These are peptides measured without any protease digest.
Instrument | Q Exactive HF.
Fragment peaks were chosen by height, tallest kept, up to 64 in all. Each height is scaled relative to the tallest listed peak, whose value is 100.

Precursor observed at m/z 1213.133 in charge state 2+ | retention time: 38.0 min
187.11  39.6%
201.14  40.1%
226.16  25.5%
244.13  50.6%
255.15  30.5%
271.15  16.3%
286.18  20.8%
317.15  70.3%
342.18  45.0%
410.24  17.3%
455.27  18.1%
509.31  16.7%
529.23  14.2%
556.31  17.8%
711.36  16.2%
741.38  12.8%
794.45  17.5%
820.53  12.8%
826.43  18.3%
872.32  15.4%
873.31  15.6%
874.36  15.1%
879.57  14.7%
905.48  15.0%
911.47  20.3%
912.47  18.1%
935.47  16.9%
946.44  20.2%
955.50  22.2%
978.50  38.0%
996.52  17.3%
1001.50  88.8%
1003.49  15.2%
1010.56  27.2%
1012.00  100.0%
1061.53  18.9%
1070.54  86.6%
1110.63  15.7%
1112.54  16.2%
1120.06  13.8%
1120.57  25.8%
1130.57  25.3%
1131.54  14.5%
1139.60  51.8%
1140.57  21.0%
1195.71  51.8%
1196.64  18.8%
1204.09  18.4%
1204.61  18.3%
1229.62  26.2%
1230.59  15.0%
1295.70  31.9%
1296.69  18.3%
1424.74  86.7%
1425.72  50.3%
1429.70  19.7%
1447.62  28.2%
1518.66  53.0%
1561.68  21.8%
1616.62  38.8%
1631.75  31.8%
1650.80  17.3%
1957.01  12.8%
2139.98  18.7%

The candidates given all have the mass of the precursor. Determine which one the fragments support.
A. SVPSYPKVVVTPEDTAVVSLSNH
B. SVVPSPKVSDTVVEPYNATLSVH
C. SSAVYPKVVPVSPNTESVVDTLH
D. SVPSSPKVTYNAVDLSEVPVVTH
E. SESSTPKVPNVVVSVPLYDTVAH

Option B. b and y ions matched to peaks: 3 for A, 18 for B, 0 for C, 3 for D and 0 for E.

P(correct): 0.99
Annotation: 255.15 y2 +VH | 342.18 y3 +S | 455.27 y4 +L | 556.31 y5 +T | 741.38 y7 +NA | 1001.50 y9 +PY | 1130.57 y10 +E | 1229.62 y11 +V | 1429.70 y13 +TV | 1631.75 y15 +SD | 978.50 y18^2 +PKV | 1070.54 y20^2 +PS | 1120.06 y21^2 +V | 187.11 b2 +SV | 286.18 b3 +V | 996.52 b10 | 1196.64 b12 +TV | 1295.70 b13 +V | 1424.74 b14 +E | 935.47 b18^2 | 1112.54 y10-H2O | 1061.53 y20-H2O^2 | 1204.61 precursor-NH3^2